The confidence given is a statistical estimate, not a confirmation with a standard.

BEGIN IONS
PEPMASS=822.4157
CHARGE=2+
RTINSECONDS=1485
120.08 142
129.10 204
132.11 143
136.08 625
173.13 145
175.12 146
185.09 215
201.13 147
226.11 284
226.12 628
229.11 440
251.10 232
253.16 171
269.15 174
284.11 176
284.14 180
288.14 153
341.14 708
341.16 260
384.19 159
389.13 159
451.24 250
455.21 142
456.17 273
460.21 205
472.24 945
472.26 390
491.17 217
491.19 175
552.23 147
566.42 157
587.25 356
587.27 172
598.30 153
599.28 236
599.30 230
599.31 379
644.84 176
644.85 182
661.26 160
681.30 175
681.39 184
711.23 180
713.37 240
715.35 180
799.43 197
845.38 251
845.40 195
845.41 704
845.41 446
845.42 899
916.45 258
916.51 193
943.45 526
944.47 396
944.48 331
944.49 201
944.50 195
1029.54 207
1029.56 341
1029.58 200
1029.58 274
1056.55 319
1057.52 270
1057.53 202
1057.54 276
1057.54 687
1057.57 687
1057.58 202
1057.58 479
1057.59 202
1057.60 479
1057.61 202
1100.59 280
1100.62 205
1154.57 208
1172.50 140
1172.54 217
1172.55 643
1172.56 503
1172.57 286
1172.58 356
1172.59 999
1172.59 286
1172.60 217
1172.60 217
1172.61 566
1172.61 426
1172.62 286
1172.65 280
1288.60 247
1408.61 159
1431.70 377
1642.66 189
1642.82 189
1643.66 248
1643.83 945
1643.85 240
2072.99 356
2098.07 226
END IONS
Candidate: ESIRETEVIDPQDL
Confidence: 0.90
Close rivals: none in contention
Modifications: none
Elemental formula: C69H114N18O28
Calculated mass: 1642.8050 Da
Share of listed intensity explained: 18%
Precursor neutral mass: 1642.817 Da
Residues the ladder does not order: E1-E5, T6-E7, P11-D13
Ion assignments:
  1643.83 prec
  472.24 y4
  1057.54 b9
  229.11 y2-H2O
  944.47 b8
  1172.58 b10
  1029.56 a9
  1154.57 b10-H2O
  1029.54 y9
  799.43 y7
  845.40 b7
  587.27 y5
  598.30 b5-NH3
  132.11 y1
  455.21 y4-NH3

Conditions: The sample analysed here came from Homo sapiens. Recorded for this sample: run type: fraction series; strain: IHW09063; material: HLA-homozygous B lymphoblastoid cells; medium: RPMI with 15% fetal bovine serum and sodium pyruvate; extract: HLA-DQ-bound peptides (SPVL3 antibody affinity eluate); fraction: RP-HPLC fraction 21. These peptides were analyzed without prior protease digestion. The instrument was TripleTOF 5600.